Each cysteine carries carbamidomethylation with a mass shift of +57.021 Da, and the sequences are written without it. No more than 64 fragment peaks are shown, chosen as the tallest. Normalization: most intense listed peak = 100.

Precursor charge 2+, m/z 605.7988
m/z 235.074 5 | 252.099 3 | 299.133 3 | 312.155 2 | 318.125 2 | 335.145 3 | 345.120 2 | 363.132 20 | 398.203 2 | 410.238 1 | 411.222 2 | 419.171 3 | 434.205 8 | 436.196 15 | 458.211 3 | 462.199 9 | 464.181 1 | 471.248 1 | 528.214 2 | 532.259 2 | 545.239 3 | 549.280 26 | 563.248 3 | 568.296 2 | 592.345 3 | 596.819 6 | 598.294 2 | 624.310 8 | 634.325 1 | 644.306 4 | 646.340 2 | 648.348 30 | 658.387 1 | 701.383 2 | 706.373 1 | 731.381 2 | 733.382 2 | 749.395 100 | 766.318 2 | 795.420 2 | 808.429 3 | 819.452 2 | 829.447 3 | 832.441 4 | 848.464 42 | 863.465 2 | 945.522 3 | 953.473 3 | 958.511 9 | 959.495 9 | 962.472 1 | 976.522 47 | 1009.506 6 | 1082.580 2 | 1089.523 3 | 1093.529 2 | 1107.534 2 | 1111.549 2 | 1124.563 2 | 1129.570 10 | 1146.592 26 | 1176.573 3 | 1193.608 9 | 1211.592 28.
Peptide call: SM[Oxidation]QVTVLTCR
Est. probability: 0.99
Share of listed intensity explained: 67%; Bond coverage: 7 of 9; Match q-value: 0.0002; Protein's organism: Mus musculus; Order taken from the database: S1-M2, C9-R10
Fragment assignments:
m/z 235.074 5 <b2> | 252.099 3 <?> | 299.133 3 <b3-CH4SO> | 312.155 2 <?> | 318.125 2 <y2-NH3> | 335.145 3 <y2> | 345.120 2 <b3-H2O> | 363.132 20 <b3> | 398.203 2 <b4-CH4SO> | 410.238 1 <?> | 411.222 2 <?> | 419.171 3 <y3-NH3> | 434.205 8 <a4> | 436.196 15 <y3> | 458.211 3 <?> | 462.199 9 <b4> | 464.181 1 <?> | 471.248 1 <?> | 528.214 2 <?> | 532.259 2 <?> | 545.239 3 <b5-H2O> | 549.280 26 <y4> | 563.248 3 <b5> | 568.296 2 <?> | 592.345 3 <?> | 596.819 6 <?> | 598.294 2 <?> | 624.310 8 <?> | 634.325 1 <?> | 644.306 4 <b6-H2O> | 646.340 2 <?> | 648.348 30 <y5> | 658.387 1 <?> | 701.383 2 <?> | 706.373 1 <?> | 731.381 2 <y6-H2O> | 733.382 2 <?> | 749.395 100 <y6> | 766.318 2 <?> | 795.420 2 <?> | 808.429 3 <?> | 819.452 2 <?> | 829.447 3 <?> | 832.441 4 <?> | 848.464 42 <y7> | 863.465 2 <?> | 945.522 3 <?> | 953.473 3 <?> | 958.511 9 <y8-H2O> | 959.495 9 <y8-NH3> | 962.472 1 <?> | 976.522 47 <y8> | 1009.506 6 <?> | 1082.580 2 <?> | 1089.523 3 <?> | 1093.529 2 <?> | 1107.534 2 <?> | 1111.549 2 <?> | 1124.563 2 <?> | 1129.570 10 <?> | 1146.592 26 <?> | 1176.573 3 <?> | 1193.608 9 <?> | 1211.592 28 <?>.

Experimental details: Sample species: Mus musculus. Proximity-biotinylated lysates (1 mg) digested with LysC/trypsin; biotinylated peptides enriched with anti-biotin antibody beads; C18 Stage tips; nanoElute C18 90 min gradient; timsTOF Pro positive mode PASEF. Conditions of this sample: treatment: proximity-dependent biotinylation of Lima1 interactors; extract: anti-biotin antibody enrichment of biotinylated peptides. Protein digestion was performed with trypsin. Spectra were acquired on timsTOF Pro. The peak lists were processed by MaxQuant, which moves fragments of known charge to their 1+ m/z.